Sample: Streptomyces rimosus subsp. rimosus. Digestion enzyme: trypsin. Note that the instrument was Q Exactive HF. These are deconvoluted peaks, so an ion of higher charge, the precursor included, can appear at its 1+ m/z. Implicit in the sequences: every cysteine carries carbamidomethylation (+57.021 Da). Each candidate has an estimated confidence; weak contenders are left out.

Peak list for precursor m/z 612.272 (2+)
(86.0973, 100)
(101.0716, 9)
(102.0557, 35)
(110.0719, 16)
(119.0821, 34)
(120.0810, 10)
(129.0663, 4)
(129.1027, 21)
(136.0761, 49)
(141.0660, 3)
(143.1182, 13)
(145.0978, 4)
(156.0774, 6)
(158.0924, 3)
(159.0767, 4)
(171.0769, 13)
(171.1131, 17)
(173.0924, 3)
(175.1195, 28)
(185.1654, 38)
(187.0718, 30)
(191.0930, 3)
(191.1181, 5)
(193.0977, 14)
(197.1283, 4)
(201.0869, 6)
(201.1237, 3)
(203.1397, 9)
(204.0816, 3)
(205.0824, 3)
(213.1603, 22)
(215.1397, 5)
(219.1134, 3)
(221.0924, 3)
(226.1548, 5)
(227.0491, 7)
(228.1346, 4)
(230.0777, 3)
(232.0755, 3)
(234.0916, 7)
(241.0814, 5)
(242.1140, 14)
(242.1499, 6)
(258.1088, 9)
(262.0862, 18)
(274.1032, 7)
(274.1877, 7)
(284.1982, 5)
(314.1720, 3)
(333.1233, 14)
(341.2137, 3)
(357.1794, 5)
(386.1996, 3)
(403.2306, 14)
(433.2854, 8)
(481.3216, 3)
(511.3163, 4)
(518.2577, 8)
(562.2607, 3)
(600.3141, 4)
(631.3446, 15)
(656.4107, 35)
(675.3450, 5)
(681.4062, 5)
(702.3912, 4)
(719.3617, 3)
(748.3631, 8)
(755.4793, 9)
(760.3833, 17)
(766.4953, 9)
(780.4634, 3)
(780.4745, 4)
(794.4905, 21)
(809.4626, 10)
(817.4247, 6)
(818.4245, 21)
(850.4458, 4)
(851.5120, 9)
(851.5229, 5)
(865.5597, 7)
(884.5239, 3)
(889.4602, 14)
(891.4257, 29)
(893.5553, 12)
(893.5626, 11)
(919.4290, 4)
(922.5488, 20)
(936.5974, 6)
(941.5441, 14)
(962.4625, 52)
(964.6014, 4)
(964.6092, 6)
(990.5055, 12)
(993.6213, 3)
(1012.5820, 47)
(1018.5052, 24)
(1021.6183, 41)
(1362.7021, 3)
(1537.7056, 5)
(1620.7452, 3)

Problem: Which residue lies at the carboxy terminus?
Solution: R, that is, arginine.

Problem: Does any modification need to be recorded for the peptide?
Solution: Modifications to report: none.

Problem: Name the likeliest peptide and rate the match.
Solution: TCAMEIDLDR
Confidence in the match: 0.99

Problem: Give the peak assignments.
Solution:
ion	m/z
immonium L/I	86.0973
y8	962.4625
immonium E	102.0557
y7	891.4257
y1	175.1195
b2	262.0862
y6	760.3833
y5	631.3446
y3	403.2306
b3	333.1233
y4	518.2577
a2	234.0916
y3-NH3	386.1996
y1-NH3	158.0924